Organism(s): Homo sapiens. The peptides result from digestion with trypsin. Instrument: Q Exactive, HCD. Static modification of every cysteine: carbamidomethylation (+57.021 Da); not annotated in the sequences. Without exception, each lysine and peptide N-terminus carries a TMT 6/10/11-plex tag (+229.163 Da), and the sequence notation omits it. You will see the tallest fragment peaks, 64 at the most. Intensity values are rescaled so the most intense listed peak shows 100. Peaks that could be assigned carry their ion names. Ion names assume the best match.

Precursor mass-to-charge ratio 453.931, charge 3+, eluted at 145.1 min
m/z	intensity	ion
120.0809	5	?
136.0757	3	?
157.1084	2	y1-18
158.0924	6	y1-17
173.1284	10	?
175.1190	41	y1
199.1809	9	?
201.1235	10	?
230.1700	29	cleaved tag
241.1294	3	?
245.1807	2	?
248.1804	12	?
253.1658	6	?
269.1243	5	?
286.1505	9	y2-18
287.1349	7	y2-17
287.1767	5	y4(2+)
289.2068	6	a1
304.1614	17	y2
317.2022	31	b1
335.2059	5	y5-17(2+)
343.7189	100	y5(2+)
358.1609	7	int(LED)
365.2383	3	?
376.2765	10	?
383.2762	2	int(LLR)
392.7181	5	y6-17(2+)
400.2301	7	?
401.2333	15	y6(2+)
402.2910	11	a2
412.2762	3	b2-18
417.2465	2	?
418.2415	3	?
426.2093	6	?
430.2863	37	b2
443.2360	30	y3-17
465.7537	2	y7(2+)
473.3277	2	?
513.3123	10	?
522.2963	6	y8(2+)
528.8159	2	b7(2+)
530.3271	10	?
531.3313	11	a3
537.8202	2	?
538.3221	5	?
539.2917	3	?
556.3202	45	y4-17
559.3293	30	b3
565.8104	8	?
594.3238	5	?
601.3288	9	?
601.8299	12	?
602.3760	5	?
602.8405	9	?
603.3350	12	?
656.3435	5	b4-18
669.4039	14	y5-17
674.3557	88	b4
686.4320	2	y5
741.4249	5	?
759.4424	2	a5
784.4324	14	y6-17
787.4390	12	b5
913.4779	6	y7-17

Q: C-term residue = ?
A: R = arginine.

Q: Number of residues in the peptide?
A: Length: 9 residues.

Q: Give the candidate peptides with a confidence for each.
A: SLEDLLRER
ID confidence: 99%

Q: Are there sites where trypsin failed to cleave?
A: Yes; the enzyme missed 1, after R7.